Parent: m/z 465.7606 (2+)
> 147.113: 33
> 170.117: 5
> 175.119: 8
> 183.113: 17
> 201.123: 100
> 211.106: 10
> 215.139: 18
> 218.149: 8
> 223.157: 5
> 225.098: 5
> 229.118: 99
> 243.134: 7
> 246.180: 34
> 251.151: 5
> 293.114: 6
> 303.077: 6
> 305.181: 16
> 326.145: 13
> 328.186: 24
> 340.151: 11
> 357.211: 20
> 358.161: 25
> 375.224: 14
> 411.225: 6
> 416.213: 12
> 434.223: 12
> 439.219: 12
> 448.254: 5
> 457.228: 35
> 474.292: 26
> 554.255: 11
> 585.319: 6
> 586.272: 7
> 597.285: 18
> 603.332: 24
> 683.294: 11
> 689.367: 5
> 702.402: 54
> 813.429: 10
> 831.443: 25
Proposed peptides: {"VEVEVEVK": "99%"}
Modified residues: none; Precursor error: -0.3 ppm; Matched intensity: 73%; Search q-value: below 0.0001; Neutral mass: 929.507 Da; Residues whose order the peaks leave open: none
Annotation:
147.113 y1+
201.123 a2+
211.106 b2-H2O+
229.118 b2+
246.180 y2+
328.186 b3+
340.151 EVE-H2O internal
357.211 y3-H2O+
358.161 EVE internal
375.224 y3+
439.219 b4-H2O+
457.228 b4+
474.292 y4+
585.319 y5-H2O+
603.332 y5+
702.402 y6+
813.429 y7-H2O+
831.443 y7+

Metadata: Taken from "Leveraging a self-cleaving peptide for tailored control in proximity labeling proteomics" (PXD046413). The sample analysed here came from Homo sapiens. Recorded for this sample: material: cells; extract: streptavidin pull-down of biotinylated proteins. Enzyme used for proteolysis: trypsin. Acquired on Q Exactive HF. Fragment peaks have been charge-reduced to 1+ wherever their charge could be determined.